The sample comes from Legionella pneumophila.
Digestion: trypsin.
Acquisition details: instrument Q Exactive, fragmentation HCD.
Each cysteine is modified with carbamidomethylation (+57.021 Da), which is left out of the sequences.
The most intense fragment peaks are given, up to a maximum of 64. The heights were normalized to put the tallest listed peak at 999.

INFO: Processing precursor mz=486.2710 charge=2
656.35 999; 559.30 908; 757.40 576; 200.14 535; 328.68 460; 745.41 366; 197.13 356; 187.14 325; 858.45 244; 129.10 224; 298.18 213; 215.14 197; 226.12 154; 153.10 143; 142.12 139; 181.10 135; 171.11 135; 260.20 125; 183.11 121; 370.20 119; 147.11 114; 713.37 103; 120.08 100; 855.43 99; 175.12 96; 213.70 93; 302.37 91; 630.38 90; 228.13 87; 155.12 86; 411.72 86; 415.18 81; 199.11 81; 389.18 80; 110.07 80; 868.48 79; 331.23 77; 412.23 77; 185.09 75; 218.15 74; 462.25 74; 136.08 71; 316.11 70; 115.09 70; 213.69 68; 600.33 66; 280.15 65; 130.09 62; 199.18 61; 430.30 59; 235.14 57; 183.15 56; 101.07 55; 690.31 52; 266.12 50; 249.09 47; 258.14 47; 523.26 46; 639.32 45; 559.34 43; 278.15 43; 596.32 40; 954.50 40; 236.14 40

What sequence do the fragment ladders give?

In neutral form, the 2+ precursor at m/z 486.2710 has a mass of 970.527 Da.

y series | from C-terminus | start H2O + H+ (19.018):
y1 175.12: +156.10 = R
y3 462.25: +287.13 = tentatively M + R, or T + W, order unknown
y4 559.30: +97.05 = P
y5 656.35: +97.05 = P
y6 757.40: +101.05 = T
y7 858.45: +101.05 = T
Step from the final y ion to the whole peptide (MH+): 113.08 = L/I

Reading, N- to C-terminus: LTTPP[gap 287.13]R (unresolved stretches are given as masses). Read L as L or I.

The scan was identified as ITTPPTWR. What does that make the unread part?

The gap of 287.13 is TW, calculated 287.127.
Its calculated mass is 970.524 Da, and the precursor gives 970.527.

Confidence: very strong
Fragment annotation: {"171.11": "int(TP-CO)", "175.12": "y1+", "181.10": "int(TP-H2O)", "187.14": "a2+", "197.13": "b2-H2O+", "199.11": "int(TP)", "215.14": "b2+", "280.15": "y4++", "298.18": "b3-H2O+", "328.68": "y5++", "370.20": "y6-H2O++", "462.25": "y3+", "559.30": "y4+", "639.32": "y5-NH3+", "656.35": "y5+", "757.40": "y6+", "858.45": "y7+"}